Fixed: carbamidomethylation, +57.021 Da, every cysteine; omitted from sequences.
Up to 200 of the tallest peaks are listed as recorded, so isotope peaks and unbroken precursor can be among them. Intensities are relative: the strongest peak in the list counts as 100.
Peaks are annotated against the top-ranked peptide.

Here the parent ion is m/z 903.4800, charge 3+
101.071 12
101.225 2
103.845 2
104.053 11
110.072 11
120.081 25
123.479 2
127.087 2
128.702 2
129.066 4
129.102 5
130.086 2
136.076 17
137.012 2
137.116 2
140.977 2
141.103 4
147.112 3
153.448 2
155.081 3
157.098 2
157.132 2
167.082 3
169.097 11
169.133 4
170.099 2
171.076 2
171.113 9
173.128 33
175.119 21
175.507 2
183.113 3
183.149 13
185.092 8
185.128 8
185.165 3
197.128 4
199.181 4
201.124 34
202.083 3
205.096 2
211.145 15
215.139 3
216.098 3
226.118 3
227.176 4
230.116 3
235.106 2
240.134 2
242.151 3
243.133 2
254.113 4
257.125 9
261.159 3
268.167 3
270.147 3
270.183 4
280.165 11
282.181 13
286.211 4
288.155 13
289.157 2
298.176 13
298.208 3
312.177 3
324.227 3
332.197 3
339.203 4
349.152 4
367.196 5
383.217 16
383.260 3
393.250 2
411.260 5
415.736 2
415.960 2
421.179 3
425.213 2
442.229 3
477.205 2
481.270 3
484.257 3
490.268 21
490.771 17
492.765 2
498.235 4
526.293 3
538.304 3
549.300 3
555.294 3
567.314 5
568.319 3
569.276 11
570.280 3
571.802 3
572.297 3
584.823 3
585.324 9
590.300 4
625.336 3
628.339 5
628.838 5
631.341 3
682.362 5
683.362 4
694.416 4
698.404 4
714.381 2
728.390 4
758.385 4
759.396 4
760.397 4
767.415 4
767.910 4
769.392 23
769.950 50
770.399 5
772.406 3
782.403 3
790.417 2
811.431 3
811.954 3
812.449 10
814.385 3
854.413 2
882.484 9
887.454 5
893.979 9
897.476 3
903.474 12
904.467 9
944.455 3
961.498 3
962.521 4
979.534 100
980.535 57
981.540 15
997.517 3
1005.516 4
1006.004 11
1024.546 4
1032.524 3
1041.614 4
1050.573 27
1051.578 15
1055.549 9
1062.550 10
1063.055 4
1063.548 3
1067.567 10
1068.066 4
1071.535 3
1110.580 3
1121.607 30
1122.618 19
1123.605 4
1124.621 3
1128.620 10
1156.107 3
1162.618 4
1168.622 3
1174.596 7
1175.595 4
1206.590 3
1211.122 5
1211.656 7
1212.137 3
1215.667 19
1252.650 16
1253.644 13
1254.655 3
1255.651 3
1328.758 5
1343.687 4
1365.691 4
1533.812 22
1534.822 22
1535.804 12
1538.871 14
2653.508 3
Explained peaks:
175.119: y1 +R
312.177: y2 +H
383.217: y3 +A
498.235: y4 +D
569.276: y5 +A
682.362: y6 +L
769.392: y7 +S
882.484: y8 +L
979.534: y9 +P
490.268: y9^2
1050.573: y10 +A
1121.607: y11 +A
1252.650: y12 +M
1533.812: y15 +PAL
767.415: y15^2
1006.004: y19^2
1062.550: y20^2 +L
1162.618: y22^2 +SL
1211.122: y23^2 +P
201.124: b2 +SL
288.155: b3 +S
585.324: b6 +PSL
698.404: b7 +L
1343.687: b13
962.521: y9-17
481.270: y9-18^2
887.454: y17-17^2
1110.580: y21-17^2
183.113: b2-18
270.147: b3-18
367.196: b4-18
567.314: b6-18
173.128: a2
897.476: precursor-18^3
903.474: precursor^3
141.103: int PA-28
157.098: int SP-28
157.132: int AL-28
167.082: int SP-18
169.097: int PA
171.113: int LG
183.149: int PL-28
185.092: int SP
185.128: int AL
199.181: int LL-28
211.145: int PL
226.118: int QP
227.176: int LL
240.134: int AAP
280.165: int LSP-18
282.181: int PAL
298.176: int LSP
411.260: int PSLL
484.257: int PALMA
555.294: int PALMAA
631.341: int PSLLGY
101.071: imm. Q
104.053: imm. M
110.072: imm. H
136.076: imm. Y
170.099: int PA iso1
289.157: b3 iso1
490.771: y9^2 iso1
568.319: b6-18 iso1
570.280: y5 iso1
683.362: y6 iso1
767.910: y15^2 iso1
770.399: y7 iso1
980.535: y9 iso1
981.540: y9 iso2
1051.578: y10 iso1
1063.055: y20^2 iso1
1063.548: y20^2 iso2
1122.618: y11 iso1
1253.644: y12 iso1
1254.655: y12 iso2
1255.651: y12 iso3
1534.822: y15 iso1
Putative peptide: SLSPSLLGYQ(+0.98)QPALMAAPLSLADAHR (0.50) / SLSPSLLGYQQ(+0.98)PALMAAPLSLADAHR (0.45)
Protein match: Nuclear factor of activated T-cells, cytoplasmic 2 (NFATC2, Q13469) | Location: 757-782 | Species: Homo sapiens

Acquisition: Organism: Homo sapiens. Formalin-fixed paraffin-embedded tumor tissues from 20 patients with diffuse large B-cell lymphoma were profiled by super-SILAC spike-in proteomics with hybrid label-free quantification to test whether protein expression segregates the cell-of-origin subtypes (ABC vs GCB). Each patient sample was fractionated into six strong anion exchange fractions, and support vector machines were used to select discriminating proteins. Recorded for this sample: material: formalin-fixed paraffin-embedded tumor tissue; clinical group: diffuse large B-cell lymphoma; mixed: patient tumor and super-SILAC cell line standard; extract: tryptic peptides, strong anion exchange fractionation. Digestion was done with trypsin. The spectra were recorded with HCD fragmentation.